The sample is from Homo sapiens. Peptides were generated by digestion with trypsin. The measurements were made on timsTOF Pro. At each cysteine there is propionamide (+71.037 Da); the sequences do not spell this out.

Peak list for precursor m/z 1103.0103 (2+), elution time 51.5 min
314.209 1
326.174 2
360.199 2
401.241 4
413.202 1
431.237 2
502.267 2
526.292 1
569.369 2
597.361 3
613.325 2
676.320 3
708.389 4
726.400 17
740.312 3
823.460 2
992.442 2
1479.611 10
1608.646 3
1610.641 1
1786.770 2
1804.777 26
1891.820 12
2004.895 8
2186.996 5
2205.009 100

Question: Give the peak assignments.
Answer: y3 = 360.199 | y4 = 431.237 | y5 = 502.267 | y6 = 676.320 | y9 = 992.442 | y13 = 1479.611 | y13^2 = 740.312 | y14 = 1608.646 | y16 = 1804.777 | y17 = 1891.820 | y18 = 2004.895 | b3 = 314.209 | b4 = 401.241 | b6 = 597.361 | b7 = 726.400 | b8 = 823.460 | y16-H2O = 1786.770 | b7-H2O = 708.389 | a6 = 569.369 | p = 2205.009 | int. PVE = 326.174 | int. SPVE = 413.202

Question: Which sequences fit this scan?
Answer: TVLSPVEPSCEGMQCAAGQR
Confidence: 99%

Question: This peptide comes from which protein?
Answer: IgGFc-binding protein (FCGBP, Q9Y6R7), residues 435 to 454.

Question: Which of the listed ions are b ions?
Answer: b3, b4, b6, b7 and b8.